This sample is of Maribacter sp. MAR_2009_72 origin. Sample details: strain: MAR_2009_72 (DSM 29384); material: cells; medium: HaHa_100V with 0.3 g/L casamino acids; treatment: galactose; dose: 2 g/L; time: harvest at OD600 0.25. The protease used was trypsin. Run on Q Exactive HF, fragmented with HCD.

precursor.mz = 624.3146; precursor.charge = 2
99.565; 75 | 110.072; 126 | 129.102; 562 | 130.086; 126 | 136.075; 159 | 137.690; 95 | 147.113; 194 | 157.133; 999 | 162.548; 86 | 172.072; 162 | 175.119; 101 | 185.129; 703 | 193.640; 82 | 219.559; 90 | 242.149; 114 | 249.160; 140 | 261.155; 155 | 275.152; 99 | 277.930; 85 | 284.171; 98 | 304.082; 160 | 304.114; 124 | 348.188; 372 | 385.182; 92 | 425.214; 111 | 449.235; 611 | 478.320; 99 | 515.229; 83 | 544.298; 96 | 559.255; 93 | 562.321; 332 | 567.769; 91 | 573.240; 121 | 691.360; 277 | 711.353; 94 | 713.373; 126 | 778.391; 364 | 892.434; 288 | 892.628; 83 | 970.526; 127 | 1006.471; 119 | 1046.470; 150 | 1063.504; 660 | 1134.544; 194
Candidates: {"LAGNNSEITSNK": "very high, 99%"}
PTMs: none
Precursor error: -0.6 ppm
Intensity explained: 73%
Bond coverage: 11 of 11
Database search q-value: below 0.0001
Peak annotations:
157.13,a2
185.13,b2
1063.50,y10
449.24,y4
129.10,y1-H2O
348.19,y3
778.39,y7
562.32,y5
892.43,y8
691.36,y6
1134.54,y11
147.11,y1
172.07,int(GN)
261.16,y2
1046.47,y10-NH3
130.09,y1-NH3
1006.47,y9
242.15,b3
544.30,y5-H2O
559.26,y11-NH3++
567.77,y11++